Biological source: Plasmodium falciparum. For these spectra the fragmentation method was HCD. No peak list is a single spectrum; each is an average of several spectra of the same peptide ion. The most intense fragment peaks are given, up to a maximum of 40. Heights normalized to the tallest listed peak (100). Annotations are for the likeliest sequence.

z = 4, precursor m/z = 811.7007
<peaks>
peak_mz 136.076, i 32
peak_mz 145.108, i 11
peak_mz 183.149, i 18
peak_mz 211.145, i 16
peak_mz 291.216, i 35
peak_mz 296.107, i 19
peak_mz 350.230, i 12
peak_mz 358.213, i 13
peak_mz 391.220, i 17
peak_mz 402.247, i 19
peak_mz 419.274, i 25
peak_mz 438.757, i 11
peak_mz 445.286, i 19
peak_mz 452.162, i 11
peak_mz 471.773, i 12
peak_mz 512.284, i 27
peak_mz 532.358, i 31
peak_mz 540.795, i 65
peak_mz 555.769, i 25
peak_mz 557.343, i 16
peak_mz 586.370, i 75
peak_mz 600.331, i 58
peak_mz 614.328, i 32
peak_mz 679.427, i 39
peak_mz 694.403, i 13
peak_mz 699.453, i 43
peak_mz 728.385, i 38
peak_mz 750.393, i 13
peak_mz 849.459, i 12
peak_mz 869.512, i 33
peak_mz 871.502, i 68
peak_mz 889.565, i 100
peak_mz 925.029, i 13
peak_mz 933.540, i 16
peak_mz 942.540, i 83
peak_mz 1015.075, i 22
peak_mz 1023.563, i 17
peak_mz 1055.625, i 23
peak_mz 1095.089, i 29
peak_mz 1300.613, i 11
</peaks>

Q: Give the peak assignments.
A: 291.216 -> y1+, 419.274 -> y2+, 532.358 -> y3+, 679.427 -> y4+, 889.565 -> y6+, 445.286 -> y6++, 869.512 -> y12++, 933.540 -> y13++, 1015.075 -> y14++, 1095.089 -> y15++, 586.370 -> b4+, 699.453 -> b5+, 871.502 -> b7+, 942.540 -> b8+, 1055.625 -> b9+, 402.247 -> y2-NH3+, 925.029 -> y13-NH3++, 183.149 -> internal PL-CO, 211.145 -> internal PL, 358.213 -> internal PLF, 452.162 -> internal C[Carbamidomethyl]YQ, 136.076 -> immonium Y, 145.108 -> tag ion

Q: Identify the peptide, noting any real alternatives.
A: [iTRAQ4plex]-LLTNIGDAIC[Carbamidomethyl]YQSENFK[iTRAQ4plex]VPLFLQK[iTRAQ4plex] (99%)

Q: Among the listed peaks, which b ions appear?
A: b4, b5, b7, b8 and b9.

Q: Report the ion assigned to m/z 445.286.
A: The peak at m/z 445.286 is y6++: the last 6 residues (PLFLQK), charge 2+.

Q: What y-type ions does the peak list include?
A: y1, y2, y3, y4, y6, y12, y13, y14 and y15.